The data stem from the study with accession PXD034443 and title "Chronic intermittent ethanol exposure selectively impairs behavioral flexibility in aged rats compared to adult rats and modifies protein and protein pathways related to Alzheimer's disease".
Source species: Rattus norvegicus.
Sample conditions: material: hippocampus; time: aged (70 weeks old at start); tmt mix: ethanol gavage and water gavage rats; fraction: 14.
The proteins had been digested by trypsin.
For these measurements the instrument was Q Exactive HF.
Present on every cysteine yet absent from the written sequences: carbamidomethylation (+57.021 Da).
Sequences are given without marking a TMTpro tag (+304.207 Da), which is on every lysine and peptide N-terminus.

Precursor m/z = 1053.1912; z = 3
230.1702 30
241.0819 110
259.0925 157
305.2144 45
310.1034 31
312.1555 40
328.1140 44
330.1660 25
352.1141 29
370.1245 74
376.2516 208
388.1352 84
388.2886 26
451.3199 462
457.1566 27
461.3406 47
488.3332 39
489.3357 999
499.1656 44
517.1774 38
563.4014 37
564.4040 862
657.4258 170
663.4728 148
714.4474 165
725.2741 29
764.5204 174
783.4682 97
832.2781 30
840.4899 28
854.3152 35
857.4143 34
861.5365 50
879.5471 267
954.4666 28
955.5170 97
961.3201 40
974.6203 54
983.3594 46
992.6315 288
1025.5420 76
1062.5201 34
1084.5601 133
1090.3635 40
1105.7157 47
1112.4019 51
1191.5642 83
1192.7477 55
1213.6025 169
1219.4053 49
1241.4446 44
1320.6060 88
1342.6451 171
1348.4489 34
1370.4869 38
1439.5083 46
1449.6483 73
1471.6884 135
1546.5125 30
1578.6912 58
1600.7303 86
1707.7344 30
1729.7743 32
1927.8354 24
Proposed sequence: unassigned